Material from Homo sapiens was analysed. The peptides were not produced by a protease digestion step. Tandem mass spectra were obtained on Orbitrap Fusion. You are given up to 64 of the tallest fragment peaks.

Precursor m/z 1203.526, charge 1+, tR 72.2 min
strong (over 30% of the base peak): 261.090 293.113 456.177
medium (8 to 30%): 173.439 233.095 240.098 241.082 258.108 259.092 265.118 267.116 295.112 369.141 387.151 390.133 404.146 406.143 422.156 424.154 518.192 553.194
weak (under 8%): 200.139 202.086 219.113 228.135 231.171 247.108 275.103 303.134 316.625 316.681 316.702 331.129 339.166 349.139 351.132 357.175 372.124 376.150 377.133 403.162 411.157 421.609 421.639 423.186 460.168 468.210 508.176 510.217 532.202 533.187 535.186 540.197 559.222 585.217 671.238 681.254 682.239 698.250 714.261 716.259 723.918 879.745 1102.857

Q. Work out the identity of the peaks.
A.
231.171	y2
293.113	b2
456.177	b3
716.259	b5
698.250	b5-H2O
265.118	a2
339.166	int(EQV-H2O)
357.175	int(EQV)
369.141	int(EEQ-H2O)
372.124	int(MEE-H2O)
387.151	int(EEQ)
390.133	int(MEE)
406.143	int(EYM-H2O)
424.154	int(EYM)
518.192	int(MEEQ)
553.194	int(EYME)

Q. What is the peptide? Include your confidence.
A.
- YEYMEEQVI, 95%

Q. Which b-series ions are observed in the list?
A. b2, b3 and b5.

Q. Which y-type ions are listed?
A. y2.

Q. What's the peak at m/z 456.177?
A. The signal at m/z 456.177 is annotated b3: the first 3 residues (YEY), charge 1+.